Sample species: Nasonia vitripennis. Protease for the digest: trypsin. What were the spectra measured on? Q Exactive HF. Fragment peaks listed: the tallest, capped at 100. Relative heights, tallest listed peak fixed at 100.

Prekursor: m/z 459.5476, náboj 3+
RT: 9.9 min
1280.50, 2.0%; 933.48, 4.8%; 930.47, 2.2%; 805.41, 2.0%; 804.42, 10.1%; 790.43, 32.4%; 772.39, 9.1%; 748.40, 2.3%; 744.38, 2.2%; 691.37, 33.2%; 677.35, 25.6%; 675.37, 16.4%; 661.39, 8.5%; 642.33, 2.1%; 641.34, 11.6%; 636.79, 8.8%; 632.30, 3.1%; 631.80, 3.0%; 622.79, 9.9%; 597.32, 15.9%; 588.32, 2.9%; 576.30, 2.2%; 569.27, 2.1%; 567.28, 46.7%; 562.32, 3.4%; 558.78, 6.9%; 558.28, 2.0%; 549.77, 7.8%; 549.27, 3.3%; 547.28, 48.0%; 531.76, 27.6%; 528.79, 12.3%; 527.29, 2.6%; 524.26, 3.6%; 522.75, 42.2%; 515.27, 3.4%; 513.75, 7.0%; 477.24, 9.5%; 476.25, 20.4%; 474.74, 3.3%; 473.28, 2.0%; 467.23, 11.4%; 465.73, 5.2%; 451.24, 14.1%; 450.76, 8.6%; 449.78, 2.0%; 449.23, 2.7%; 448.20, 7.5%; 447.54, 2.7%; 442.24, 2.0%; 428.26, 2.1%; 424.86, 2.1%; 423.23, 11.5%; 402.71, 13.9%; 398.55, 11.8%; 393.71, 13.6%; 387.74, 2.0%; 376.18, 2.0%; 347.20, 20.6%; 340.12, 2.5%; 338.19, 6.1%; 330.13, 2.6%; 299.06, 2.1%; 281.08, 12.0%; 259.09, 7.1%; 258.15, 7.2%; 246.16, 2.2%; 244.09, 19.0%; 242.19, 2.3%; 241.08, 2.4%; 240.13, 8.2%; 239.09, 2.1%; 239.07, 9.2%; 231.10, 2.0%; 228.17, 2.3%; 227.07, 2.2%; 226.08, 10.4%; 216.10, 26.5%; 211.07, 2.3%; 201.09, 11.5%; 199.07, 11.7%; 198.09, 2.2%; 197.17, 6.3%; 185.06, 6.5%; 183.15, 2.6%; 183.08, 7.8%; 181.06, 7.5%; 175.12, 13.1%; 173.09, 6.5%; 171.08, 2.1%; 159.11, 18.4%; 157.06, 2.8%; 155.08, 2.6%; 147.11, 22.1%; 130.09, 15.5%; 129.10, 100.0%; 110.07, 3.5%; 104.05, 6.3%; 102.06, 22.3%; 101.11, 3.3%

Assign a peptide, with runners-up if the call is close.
{"NEAEEEKAETAR": "99%"}

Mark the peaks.
101.11 = immonium K, 102.06 = immonium E, 175.12 = y1, 216.10 = a2, 226.08 = b2-H2O, 227.07 = b2-NH3, 244.09 = b2, 246.16 = y2, 330.13 = EAE internal, 338.19 = y6^2, 347.20 = y3, 393.71 = y7-H2O^2, 402.71 = y7^2, 467.23 = y8^2, 476.25 = y4, 522.75 = y9-H2O^2, 531.76 = y9^2, 547.28 = y5, 567.28 = y10^2, 622.79 = y11-H2O^2, 631.80 = y11^2, 632.30 = y11^2 isotope, 675.37 = y6, 804.42 = y7

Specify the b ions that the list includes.
b2.

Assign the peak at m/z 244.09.
That peak, m/z 244.09, is b2: the first 2 residues (NE), charge 1+.

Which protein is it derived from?
T-complex protein 1 subunit beta (A0A7M7LNN9), residues 12 to 23.